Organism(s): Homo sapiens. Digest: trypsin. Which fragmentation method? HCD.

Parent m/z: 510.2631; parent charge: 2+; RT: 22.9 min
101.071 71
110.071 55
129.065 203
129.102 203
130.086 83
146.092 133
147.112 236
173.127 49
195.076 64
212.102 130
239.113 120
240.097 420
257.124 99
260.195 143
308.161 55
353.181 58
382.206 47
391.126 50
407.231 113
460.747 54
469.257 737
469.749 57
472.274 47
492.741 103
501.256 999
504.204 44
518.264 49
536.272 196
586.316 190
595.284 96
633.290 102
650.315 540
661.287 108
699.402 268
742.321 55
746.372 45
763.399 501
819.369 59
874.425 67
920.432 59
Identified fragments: y1 +K at 147.11, y2 +L at 260.20, y3 +M(+15.99) at 407.23, y4 +E at 536.27, y5 +N at 650.32, y6 +L at 763.40, y6^2 at 382.21, b2 +QQ at 257.12, y1-H2O at 129.10, y1-NH3 at 130.09, y4-CH4SO at 472.27, y4-H2O at 518.26, y5-CH4SO at 586.32, y5-NH3 at 633.29, y6-CH4SO at 699.40, y6-NH3 at 746.37, y7-NH3 at 874.43, b2-H2O at 239.11, b2-NH3 at 240.10, b3-NH3 at 353.18, b5-H2O at 595.28, b6-H2O at 742.32, a1 at 101.07, p-H2O^2 at 501.26, NEM(+15.99) internal at 391.13
Top candidate: QQLNEM(+15.99)LK
How sure: 99%
Could also be: none found
Modifications: oxidation on M6
Monoisotopic mass: 1018.5117 Da
Error: -0.1 ppm
Protein: Dystrophin (DMD, P11532)
Organism: Homo sapiens
Neutral mass: 1018.512 Da